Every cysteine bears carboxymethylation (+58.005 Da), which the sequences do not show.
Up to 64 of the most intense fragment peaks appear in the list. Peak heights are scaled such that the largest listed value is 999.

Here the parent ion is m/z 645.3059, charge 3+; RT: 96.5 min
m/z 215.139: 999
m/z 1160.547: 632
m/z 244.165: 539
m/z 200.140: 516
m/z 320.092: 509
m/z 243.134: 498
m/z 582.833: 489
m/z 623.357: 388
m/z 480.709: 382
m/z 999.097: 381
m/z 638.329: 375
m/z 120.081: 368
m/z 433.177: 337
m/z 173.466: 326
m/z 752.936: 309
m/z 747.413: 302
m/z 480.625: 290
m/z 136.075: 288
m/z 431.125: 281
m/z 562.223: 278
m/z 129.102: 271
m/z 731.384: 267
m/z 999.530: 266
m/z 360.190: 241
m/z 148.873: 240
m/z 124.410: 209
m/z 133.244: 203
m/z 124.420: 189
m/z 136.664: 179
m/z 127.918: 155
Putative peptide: IEGDM[+15.9949]IVCAAYAHELPK, probability 90%
Calculated monoisotopic mass: 1932.8961 Da; Error: -0.1 ppm; Share of listed intensity explained: 47%; Backbone bonds with an ion: 6 of 16; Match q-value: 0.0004; Protein match: Large ribosomal subunit protein uL18 (RPL5, P46777); Taxon: Homo sapiens; Order not fixed by the main ion series: I1-E2, G3-M5, I6-V7, A9-A12, H13-L15, P16-K17
Peak assignments:
m/z 215.139: 999 = a2
m/z 1160.547: 632 = y10
m/z 244.165: 539 = y2
m/z 200.140: 516 = ?
m/z 320.092: 509 = int(GDM[+15.9949])
m/z 243.134: 498 = b2
m/z 582.833: 489 = ?
m/z 623.357: 388 = y5
m/z 480.709: 382 = ?
m/z 999.097: 381 = ?
m/z 638.329: 375 = ?
m/z 120.081: 368 = ?
m/z 433.177: 337 = int(GDM[+15.9949]I)
m/z 173.466: 326 = ?
m/z 752.936: 309 = ?
m/z 747.413: 302 = ?
m/z 480.625: 290 = ?
m/z 136.075: 288 = imm Y
m/z 431.125: 281 = ?
m/z 562.223: 278 = b5
m/z 129.102: 271 = y1-18
m/z 731.384: 267 = ?
m/z 999.530: 266 = y9
m/z 360.190: 241 = ?
m/z 148.873: 240 = ?
m/z 124.410: 209 = ?
m/z 133.244: 203 = ?
m/z 124.420: 189 = ?
m/z 136.664: 179 = ?
m/z 127.918: 155 = ?

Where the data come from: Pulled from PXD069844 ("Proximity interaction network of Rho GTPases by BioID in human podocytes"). The analysed material came from Homo sapiens. Sample conditions: material: immortalized podocytes, streptavidin pulldown. Protease for the digest: trypsin. The instrument used was Orbitrap Fusion.